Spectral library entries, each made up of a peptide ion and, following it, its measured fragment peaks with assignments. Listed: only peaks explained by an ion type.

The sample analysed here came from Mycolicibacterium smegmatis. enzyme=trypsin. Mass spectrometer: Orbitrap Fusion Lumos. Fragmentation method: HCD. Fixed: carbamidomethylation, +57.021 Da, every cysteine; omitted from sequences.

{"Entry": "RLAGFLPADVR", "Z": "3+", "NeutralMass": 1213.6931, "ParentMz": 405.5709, "ms2": {"120.080": [9, "Imm-F"], "175.118": [14, "y1"], "274.186": [100, "y2"], "279.155": [28, "y5++"], "389.212": [13, "y3"], "398.250": [16, "b4"], "460.250": [11, "y4"], "517.322": [60, "a5"], "545.317": [88, "b5"], "557.301": [48, "y5"]}}
Chance of being right: 0.99